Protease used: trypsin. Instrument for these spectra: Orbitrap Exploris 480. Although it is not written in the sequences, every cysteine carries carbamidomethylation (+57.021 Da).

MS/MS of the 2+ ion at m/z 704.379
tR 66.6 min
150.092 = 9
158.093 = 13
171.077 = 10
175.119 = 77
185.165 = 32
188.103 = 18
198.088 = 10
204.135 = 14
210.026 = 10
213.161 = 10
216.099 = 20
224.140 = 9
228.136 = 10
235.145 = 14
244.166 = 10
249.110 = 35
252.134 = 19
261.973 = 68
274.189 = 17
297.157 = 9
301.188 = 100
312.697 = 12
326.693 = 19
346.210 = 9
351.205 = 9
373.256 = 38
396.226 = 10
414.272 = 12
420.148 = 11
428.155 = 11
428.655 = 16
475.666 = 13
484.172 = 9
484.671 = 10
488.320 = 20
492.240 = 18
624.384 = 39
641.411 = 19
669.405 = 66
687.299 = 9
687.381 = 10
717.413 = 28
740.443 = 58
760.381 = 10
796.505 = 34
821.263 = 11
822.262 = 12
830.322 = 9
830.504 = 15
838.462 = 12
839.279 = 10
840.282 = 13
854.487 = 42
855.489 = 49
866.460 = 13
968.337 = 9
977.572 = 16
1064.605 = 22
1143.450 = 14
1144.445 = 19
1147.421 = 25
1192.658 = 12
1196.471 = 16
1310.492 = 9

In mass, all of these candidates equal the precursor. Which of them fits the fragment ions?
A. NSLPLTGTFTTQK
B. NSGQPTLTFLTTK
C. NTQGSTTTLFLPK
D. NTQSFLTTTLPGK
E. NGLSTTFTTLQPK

Pick D, NTQSFLTTTLPGK. Matched fragment ions of the b and y series: 0 for A, 0 for B, 4 for C, 9 for D and 1 for E.

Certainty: 99%
Annotation: 204.135 -> y2 | 301.188 -> y3 | 414.272 -> y4 | 717.413 -> y7 | 830.504 -> y8 | 977.572 -> y9 | 1064.605 -> y10 | 1192.658 -> y11 | 216.099 -> b2 | 198.088 -> b2-18 | 188.103 -> a2